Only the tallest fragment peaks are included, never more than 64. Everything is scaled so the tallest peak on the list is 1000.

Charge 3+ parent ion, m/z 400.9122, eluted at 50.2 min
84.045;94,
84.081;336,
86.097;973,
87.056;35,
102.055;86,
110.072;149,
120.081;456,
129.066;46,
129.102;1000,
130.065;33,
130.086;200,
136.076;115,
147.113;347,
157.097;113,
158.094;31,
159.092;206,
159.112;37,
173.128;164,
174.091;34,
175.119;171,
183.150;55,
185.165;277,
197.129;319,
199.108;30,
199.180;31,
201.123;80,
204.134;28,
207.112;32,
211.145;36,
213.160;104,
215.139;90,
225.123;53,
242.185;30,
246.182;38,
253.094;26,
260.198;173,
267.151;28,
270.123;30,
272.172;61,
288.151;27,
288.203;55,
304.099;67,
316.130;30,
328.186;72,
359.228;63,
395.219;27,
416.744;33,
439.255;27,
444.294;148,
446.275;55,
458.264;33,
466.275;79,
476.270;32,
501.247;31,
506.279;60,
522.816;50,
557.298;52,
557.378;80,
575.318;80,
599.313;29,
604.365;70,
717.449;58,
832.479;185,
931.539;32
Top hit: GVLVDIKDTIK 99%
Chemical formula: C54H97N13O17
Calculated mass: 1199.7125 Da
Mass error: +1.9 ppm
Matched intensity: 61%
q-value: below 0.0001
Observed mass: 1199.715 Da
Order taken from the database: G1-V2, D8-T9
Peak assignments: 129.102 = a2 | 86.097 = imm. L/I | 147.113 = y1 | 84.081 = imm. K-NH3 | 197.129 = internal TI-H2O | 185.165 = internal VL-CO | 130.086 = y1-NH3 | 832.479 = y7 | 260.198 = y2 | 157.097 = b2 | 213.160 = internal VL | 215.139 = internal TI | 466.275 = y8^2 | 328.186 = internal LVD | 604.365 = y5 | 359.228 = y6^2 | 717.449 = y6 | 522.816 = y9^2 | 416.744 = y7^2 | 458.264 = y4-H2O | 931.539 = y8 | 476.270 = y4 | 242.185 = a3

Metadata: Sample source (organism): Maribacter sp. MAR_2009_72. Experimental condition: strain: MAR_2009_72 (DSM 29384); material: cells; medium: HaHa_100V with 0.3 g/L casamino acids; treatment: galactose; dose: 2 g/L; time: harvest at OD600 0.25. The proteins were cleaved with trypsin. Instrument = Q Exactive HF; fragmentation = HCD.